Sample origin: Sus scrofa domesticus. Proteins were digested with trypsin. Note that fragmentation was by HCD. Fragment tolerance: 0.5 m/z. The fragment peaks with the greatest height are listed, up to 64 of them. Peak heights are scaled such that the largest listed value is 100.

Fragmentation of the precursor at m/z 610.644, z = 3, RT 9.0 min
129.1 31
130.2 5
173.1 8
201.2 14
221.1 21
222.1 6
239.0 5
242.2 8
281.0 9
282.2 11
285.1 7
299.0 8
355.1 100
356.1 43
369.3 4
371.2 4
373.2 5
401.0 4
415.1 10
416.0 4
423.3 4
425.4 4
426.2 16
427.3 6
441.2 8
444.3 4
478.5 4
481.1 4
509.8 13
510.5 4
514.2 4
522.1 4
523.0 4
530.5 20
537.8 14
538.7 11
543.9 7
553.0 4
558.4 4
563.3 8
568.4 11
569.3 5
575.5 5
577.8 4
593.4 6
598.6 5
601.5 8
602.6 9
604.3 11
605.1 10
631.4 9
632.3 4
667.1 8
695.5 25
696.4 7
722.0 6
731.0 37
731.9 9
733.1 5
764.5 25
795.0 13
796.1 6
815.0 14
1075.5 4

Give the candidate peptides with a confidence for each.
GALKAGAGEGGGGGGGLHGHGR
Probability correct: 99%

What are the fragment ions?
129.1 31 b2
130.2 5 n/a
173.1 8 n/a
201.2 14 n/a
221.1 21 b5(2+)
222.1 6 n/a
239.0 5 n/a
242.2 8 b3
281.0 9 n/a
282.2 11 y5(2+)
285.1 7 n/a
299.0 8 n/a
355.1 100 n/a
356.1 43 n/a
369.3 4 y3
371.2 4 n/a
373.2 5 n/a
401.0 4 n/a
415.1 10 n/a
416.0 4 n/a
423.3 4 b5-H2O
425.4 4 n/a
426.2 16 y4
427.3 6 y4 M+1
441.2 8 b5
444.3 4 n/a
478.5 4 n/a
481.1 4 n/a
509.8 13 y12(2+)
510.5 4 n/a
514.2 4 n/a
522.1 4 n/a
523.0 4 n/a
530.5 20 y19(3+)
537.8 14 n/a
538.7 11 n/a
543.9 7 n/a
553.0 4 n/a
558.4 4 n/a
563.3 8 y5
568.4 11 n/a
569.3 5 n/a
575.5 5 n/a
577.8 4 b16(2+)
593.4 6 n/a
598.6 5 n/a
601.5 8 n/a
602.6 9 y14(2+)
604.3 11 n/a
605.1 10 n/a
631.4 9 y15(2+)
632.3 4 n/a
667.1 8 n/a
695.5 25 y17(2+)
696.4 7 n/a
722.0 6 n/a
731.0 37 y18(2+)
731.9 9 n/a
733.1 5 n/a
764.5 25 n/a
795.0 13 y19(2+)
796.1 6 n/a
815.0 14 n/a
1075.5 4 y13

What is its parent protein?
Phosphoinositide phospholipase C (PLCL2, A0A8D1JR30), residues 26 to 47.

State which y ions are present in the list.
y3, y4, y5, y12, y13, y14, y15, y17, y18 and y19.

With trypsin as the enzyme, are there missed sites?
Number missed: 1, directly after K4.

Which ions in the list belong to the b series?
b2, b3, b5 and b16.